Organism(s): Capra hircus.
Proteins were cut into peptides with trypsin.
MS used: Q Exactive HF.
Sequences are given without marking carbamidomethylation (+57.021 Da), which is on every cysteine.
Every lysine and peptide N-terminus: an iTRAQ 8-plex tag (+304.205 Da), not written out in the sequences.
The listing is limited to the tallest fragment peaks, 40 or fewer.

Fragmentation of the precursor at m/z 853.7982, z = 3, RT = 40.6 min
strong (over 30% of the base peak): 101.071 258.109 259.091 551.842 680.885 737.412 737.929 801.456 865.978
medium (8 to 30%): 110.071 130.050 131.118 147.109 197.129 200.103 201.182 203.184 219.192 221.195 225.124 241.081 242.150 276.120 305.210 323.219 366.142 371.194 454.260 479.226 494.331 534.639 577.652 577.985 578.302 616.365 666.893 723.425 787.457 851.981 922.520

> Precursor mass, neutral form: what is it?
In daltons, 2558.373, from (m/z − 1.00728) × 3.

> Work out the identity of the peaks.
ion	m/z
Imm-Q	101.071
Imm-H	110.071
y1-18	130.050
int. QA	200.103
int. IQ	242.150
y2-18	258.109
y2-17	259.091
y2	276.120
whole tag	305.210
y3-18	371.194
b3(2+)	494.331
b4(2+)	551.842
b5(2+)	616.365
b6(2+)	680.885
b8(2+)	801.456
b9(2+)	865.978
b10(2+)	922.520

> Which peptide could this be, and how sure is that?
KLHDEEIQELQAQIQE
ID confidence: 0.99
Competing matches: nothing close

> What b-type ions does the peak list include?
b3, b4, b5, b6, b8, b9 and b10.

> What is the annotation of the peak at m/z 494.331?
m/z 494.331 = b3(2+); the first 3 residues (KLH), charge 2+.

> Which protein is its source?
Vimentin (VIM, A0A8C2RX05), residues 361 to 376.

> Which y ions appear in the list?
y2.